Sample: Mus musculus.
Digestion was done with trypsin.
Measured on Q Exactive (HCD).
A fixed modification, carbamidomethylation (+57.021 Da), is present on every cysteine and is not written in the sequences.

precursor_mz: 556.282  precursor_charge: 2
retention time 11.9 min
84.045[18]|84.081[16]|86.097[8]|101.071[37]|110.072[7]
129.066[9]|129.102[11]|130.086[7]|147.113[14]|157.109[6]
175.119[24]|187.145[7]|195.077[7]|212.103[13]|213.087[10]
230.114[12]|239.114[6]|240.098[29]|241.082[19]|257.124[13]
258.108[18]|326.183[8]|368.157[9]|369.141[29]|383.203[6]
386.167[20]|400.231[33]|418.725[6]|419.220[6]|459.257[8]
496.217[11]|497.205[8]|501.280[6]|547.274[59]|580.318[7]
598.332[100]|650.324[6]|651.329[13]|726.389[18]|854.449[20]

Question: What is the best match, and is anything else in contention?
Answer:
1. QEQQPTPGAR	0.99

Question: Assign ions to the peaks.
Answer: y6 = 598.332; precursor-H2O++ = 547.274; a1 = 101.071; y4 = 400.231; b3-NH3 = 369.141; b2-H2O = 240.098; y1 = 175.119; b3 = 386.167; y8 = 854.449; b2-NH3 = 241.082; b2 = 258.108; E-H2O immonium = 84.045; y7 = 726.389; int QQ = 257.124; a2 = 230.114; b4-H2O = 496.217; int GA = 129.066; b3-H2O = 368.157; b4-NH3 = 497.205; y6-H2O = 580.318; y8-H2O++ = 418.725; y1-H2O = 157.109; y4-NH3 = 383.203; y5 = 501.280

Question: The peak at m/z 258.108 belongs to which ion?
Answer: m/z 258.108 = b2; the first 2 residues (QE), charge 1+.